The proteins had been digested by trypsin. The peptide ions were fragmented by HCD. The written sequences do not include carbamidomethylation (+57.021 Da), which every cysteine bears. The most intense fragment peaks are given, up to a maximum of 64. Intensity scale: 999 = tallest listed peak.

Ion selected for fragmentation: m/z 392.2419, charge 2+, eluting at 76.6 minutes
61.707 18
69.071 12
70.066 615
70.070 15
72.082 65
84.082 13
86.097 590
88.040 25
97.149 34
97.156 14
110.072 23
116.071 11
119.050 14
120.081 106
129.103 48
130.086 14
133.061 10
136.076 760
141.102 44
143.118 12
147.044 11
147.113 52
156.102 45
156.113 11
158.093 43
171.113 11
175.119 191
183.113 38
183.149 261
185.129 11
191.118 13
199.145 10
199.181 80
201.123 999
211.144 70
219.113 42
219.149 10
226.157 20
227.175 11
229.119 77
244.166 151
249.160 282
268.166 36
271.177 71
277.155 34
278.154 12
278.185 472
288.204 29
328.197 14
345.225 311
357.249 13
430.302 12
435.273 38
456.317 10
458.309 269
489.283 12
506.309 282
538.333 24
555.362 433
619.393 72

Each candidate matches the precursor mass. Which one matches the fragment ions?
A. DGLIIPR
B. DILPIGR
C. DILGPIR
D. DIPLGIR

D
Matches (b and y ions) = 1 for A, 5 for B, 5 for C and 7 for D.

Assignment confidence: near certain
Matched peaks:
imm P: 70.066
imm L/I: 86.097
a1: 88.040
int. LG-CO: 143.118
y1-NH3: 158.093
int. LG: 171.113
y1: 175.119
int. IP-CO: 183.149
a2: 201.123
int. IP: 211.144
b2: 229.119
int. PLG: 268.166
y2-NH3: 271.177
y5^2+: 278.185
y2: 288.204
y3-NH3: 328.197
y3: 345.225
y4: 458.309
y5-NH3: 538.333
y5: 555.362